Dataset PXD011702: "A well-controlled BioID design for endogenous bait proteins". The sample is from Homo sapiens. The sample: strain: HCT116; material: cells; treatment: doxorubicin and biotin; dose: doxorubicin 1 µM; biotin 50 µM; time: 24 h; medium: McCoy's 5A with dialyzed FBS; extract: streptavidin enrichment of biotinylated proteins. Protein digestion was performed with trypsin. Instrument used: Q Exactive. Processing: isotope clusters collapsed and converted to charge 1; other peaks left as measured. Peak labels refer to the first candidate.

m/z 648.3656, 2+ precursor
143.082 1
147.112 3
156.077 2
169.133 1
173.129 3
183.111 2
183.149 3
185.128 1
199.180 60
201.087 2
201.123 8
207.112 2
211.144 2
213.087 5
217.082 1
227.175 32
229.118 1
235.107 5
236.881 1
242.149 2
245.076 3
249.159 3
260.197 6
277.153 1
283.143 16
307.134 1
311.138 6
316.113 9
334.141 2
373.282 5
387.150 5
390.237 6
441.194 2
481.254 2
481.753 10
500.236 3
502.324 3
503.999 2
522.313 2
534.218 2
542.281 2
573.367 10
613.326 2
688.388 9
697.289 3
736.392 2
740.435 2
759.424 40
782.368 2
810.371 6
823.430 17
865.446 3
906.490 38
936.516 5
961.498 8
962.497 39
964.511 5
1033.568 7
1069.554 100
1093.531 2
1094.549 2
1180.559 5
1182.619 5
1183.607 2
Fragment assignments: 1069.554 y9, 199.180 a2, 759.424 y7, 906.490 y8, 227.175 b2, 283.143 internal-YF-CO, 573.367 y5, 316.113 internal-DAE, 688.388 y6, 311.138 internal-YF, 390.237 b3, 260.197 y2, 1182.619 y10, 373.282 y3, 387.150 internal-ADAE, 147.112 y1, 249.159 internal-IY-CO, 502.324 y4, 334.141 internal-FAD, 201.087 internal-AE, 277.153 internal-IY
Candidate: IIYFADAELLK
Certainty: 0.99
Elemental formula: C63H98N12O17
Precursor error: -0.5 ppm
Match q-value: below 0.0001
Protein: E3 ubiquitin-protein ligase TRIP12 (TRIP12, Q14669)
Position in protein: 865-875
Order not fixed by the main ion series: none